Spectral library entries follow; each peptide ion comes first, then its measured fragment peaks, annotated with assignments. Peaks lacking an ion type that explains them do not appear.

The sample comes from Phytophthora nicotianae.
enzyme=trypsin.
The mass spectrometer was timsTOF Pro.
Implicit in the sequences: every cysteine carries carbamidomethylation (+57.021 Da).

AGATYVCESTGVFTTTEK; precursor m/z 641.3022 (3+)
377.204 4 y3
446.210 3 b5-H2O
464.215 12 b5
478.252 12 y4
483.248 3 y9-H2O++
545.274 6 b6-H2O
562.267 3 y5-NH3
563.287 19 b6
579.303 28 y5
708.359 8 y6-H2O
726.369 100 y6
825.444 14 y7
852.897 2 y15-H2O++
882.458 41 y8
921.390 10 b9-H2O
939.394 5 b9
983.504 21 y9
1070.541 14 y10
1079.454 11 b11-H2O
1097.475 13 b11
1196.537 6 b12
1341.620 10 y12-H2O
1342.606 6 y12-NH3
1359.619 27 y12
1621.751 3 y14
Reliability: near certain, 99%

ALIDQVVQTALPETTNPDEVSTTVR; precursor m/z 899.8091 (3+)
328.150 3 internal PET
476.284 3 y4
541.298 2 b5
543.240 6 internal PETTN
563.315 10 y5
640.370 15 b6
662.388 6 y6
739.438 16 b7
867.492 12 b8
893.797 6 prec-H2O+++
906.459 4 y8
968.552 6 b9
971.474 2 y18-NH3++
979.988 2 y18++
1003.507 66 y9
1021.016 2 y19-NH3++
1021.566 14 b10-H2O
1039.579 13 b10
1079.061 2 y20++
1117.554 11 y10
1134.650 2 b11-H2O
1152.665 47 b11
1218.613 7 y11
1319.649 6 y12
1528.731 7 y14-NH3
1545.753 100 y14
1562.847 20 b15-H2O
1658.851 29 y15
1677.893 6 b16-NH3
1694.894 13 b16
1830.915 12 y17
2058.044 13 y19
2135.083 3 b20
2400.201 2 y22
2697.400 23 prec
Reliability: near certain, 99%